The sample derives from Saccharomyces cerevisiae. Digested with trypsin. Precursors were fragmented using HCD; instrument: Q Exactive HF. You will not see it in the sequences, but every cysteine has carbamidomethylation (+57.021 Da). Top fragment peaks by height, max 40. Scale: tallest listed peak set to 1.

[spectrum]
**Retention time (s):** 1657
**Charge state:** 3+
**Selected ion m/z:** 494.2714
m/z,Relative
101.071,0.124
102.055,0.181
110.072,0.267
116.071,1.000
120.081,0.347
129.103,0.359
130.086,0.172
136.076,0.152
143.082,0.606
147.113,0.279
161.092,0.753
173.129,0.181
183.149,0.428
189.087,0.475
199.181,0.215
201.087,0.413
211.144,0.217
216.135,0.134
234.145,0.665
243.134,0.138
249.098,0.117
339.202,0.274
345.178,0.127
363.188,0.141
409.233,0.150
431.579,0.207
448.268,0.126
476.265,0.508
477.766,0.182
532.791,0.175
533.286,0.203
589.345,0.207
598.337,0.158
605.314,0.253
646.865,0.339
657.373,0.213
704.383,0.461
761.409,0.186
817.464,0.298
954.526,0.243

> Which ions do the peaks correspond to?
147.113 [y1]; 234.145 [y2]; 363.188 [y3]; 605.314 [y5]; 704.383 [y6]; 817.464 [y7]; 409.233 [y7++]; 954.526 [y8]; 477.766 [y8++]; 598.337 [y10++]; 646.865 [y11++]; 431.579 [y11+++]; 189.087 [b2]; 129.103 [y1-H2O]; 130.086 [y1-NH3]; 216.135 [y2-H2O]; 345.178 [y3-H2O]; 532.791 [y9-H2O++]; 533.286 [y9-NH3++]; 161.092 [a2]; 183.149 [internal-PL-CO]; 211.144 [internal-PL]; 243.134 [internal-EL]; 339.202 [internal-PLQ]; 476.265 [internal-PLQH]; 589.345 [internal-PLQHI]; 101.071 [immonium Q]; 102.055 [immonium E]; 110.072 [immonium H]

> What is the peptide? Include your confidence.
STPLQHIVELESK
Assignment confidence: confident